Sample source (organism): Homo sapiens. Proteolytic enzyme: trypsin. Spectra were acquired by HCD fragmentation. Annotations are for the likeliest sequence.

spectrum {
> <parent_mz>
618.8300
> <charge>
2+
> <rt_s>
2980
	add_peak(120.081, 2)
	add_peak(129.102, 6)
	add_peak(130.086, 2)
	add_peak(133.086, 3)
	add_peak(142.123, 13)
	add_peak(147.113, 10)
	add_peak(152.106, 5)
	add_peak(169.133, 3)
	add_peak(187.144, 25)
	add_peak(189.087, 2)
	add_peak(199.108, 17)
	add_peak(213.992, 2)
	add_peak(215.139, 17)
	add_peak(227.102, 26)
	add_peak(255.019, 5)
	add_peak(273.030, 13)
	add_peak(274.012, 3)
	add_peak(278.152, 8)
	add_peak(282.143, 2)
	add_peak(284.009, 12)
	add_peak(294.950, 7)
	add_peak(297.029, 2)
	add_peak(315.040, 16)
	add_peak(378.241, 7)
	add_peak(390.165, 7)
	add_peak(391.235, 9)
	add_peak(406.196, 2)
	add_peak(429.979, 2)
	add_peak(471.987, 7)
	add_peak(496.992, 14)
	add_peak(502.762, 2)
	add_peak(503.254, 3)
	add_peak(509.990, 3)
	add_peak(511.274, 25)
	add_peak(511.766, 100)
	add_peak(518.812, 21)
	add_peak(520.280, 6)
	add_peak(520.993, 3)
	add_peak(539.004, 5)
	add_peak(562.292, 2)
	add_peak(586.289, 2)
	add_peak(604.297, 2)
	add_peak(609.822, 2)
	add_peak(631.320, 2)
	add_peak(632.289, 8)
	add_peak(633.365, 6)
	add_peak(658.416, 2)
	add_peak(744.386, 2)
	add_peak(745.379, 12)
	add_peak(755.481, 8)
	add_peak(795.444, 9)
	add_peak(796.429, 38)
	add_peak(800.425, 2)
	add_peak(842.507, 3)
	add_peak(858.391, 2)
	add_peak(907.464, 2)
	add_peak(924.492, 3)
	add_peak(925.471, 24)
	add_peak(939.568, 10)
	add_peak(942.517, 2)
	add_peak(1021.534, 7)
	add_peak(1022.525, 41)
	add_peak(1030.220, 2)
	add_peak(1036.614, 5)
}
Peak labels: 147.11 y1; 278.15 y2; 391.24 y3; 520.28 y4; 633.37 y5; 796.43 y6; 925.47 y7; 1022.53 y8; 511.77 y8++; 562.29 y9++; 215.14 b2; 604.30 b5; 129.10 y1-H2O; 130.09 y1-NH3; 503.25 y4-NH3; 907.46 y7-H2O; 502.76 y8-H2O++; 586.29 b5-H2O; 187.14 a2; 609.82 precursor-H2O++; 199.11 internal TP; 227.10 internal PE; 390.17 internal PEY; 406.20 internal EYL; 632.29 internal PEYLQ(+0.98); 745.38 internal PEYLQ(+0.98)L
Candidates, best first:
1. LTPEYLQ(+0.98)LMK - secure, 99%
Modified residues: deamidation on Q7
Theoretical neutral mass: 1235.6472 Da
Error: -1.4 ppm
Share of listed intensity explained: 62%
Protein match: Erlin-2 (ERLIN2, O94905)
Location: 276-285
Measured neutral mass: 1235.645 Da